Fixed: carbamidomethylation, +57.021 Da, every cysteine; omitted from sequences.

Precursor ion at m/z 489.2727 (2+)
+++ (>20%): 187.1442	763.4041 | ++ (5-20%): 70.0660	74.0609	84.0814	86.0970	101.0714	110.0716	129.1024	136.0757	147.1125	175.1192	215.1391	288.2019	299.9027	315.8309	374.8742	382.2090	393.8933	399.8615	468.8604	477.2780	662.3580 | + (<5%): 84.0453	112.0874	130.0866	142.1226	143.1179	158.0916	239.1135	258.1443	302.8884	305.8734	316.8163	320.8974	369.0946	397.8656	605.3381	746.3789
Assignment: TITGQSSKR, 0.99
Modified residues: none
Molecular formula: C39H72N14O15
Precursor error: +0.7 ppm
Intensity explained: 69%
Residues whose order the peaks leave open: T1-I2, S6-K8
Assigned peaks:
74.0609 → a1
84.0453 → imm. Q-NH3
84.0814 → imm. K-NH3
86.0970 → imm. L/I
101.0714 → imm. Q
112.0874 → imm. R-NH3
158.0916 → y1-NH3
175.1192 → y1
187.1442 → a2
215.1391 → b2
382.2090 → y7++
477.2780 → y4
605.3381 → y5
662.3580 → y6
746.3789 → y7-NH3
763.4041 → y7

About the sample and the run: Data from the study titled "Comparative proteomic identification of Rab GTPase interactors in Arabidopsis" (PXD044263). Sample origin: Arabidopsis thaliana. The digest was prepared with trypsin. Measurements were performed with Q Exactive as the instrument.